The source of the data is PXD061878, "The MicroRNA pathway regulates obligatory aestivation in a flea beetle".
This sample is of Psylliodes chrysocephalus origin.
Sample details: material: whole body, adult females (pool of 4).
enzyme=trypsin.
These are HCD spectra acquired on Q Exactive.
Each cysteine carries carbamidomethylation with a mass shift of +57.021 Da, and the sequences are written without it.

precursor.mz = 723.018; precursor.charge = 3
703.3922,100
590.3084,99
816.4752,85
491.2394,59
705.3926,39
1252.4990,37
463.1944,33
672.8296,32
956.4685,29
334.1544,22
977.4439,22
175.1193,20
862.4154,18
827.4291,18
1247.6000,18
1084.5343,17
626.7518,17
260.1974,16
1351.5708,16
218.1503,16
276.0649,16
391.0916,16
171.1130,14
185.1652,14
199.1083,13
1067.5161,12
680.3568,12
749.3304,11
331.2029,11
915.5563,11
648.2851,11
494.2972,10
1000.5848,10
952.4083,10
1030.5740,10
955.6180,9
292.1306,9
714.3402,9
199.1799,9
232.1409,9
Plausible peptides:
1. DSSKTETLDCDVLLVCVGR | 99%
Modifications: only the fixed ones
Calculated mass: 2166.0297 Da
Share of listed intensity explained: 58%
Backbone bonds with an ion: 12 of 18
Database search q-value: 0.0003
Organism: Psylliodes chrysocephalus
Observed mass: 2166.032 Da
Peak identities: 175.12 (y1+); 232.14 (y2+); 276.06 (internal DC); 391.09 (internal DCD); 491.24 (y4+); 590.31 (y5+); 626.75 (b11++); 648.29 (b6+); 703.39 (y6+); 749.33 (b7+); 816.48 (y7+); 862.42 (b8+); 977.44 (b9+); 1030.57 (y9+); 1252.50 (b11+); 1351.57 (b12+)
Likely co-fragmented peptide: TPYQEFADYLAK/2 at m/z 723.35, with 199.11 (b2+); 218.15 (y2+); 494.30 (y4+); 680.36 (y6+); 827.43 (y7+); 952.41 (b8+); 956.47 (y8+); 1084.53 (y9+); 1247.60 (y10+)